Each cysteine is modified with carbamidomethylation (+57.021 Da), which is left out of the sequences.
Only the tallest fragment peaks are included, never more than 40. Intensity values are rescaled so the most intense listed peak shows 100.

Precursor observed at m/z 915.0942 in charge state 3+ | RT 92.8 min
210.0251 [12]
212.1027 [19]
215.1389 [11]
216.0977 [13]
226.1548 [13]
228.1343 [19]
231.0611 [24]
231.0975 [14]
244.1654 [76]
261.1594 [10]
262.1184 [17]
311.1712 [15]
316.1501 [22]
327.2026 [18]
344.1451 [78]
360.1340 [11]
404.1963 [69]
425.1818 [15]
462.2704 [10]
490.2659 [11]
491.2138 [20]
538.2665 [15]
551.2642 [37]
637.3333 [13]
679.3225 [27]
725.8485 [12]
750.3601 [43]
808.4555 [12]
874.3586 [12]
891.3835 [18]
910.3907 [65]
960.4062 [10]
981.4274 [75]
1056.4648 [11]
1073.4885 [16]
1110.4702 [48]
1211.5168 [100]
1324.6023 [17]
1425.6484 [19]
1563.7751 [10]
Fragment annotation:
244.17	y2 +PK
404.20	y3 +C
551.26	y4 +F
679.32	y5 +Q
750.36	y6 +A
910.39	y7 +C
981.43	y8 +A
1110.47	y9 +E
1211.52	y10 +T
1324.60	y11 +L
1425.65	y12 +T
231.06	b2 +DD
344.15	b3 +L
491.21	b4 +F
891.38	b8
226.15	y2-H2O
874.36	b8-NH3
960.41	b9-H2O
1073.49	b10-H2O
316.15	a3
215.14	internal TL
216.10	internal NT
228.13	internal VQ
231.10	internal TE
261.16	internal LF
262.12	internal FN
360.13	internal CAQ
Potential peptides:
1) DDLFNTNASIVQTLTEACAQFCPK: 99%
Modified residues: only the fixed ones
Calculated mass: 2742.2629 Da
Explained intensity: 84%
Cleavages seen: 15 of 23
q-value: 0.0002
Protein's organism: Porites lobata

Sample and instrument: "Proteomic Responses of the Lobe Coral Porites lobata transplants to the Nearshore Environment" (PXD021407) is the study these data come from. The sample derives from Porites lobata. The sample: material: coral fragment; extract: host S9 post-mitochondrial protein fraction, tryptic digest. The protease used was trypsin. Mass spectrometer Q Exactive, fragmentation HCD.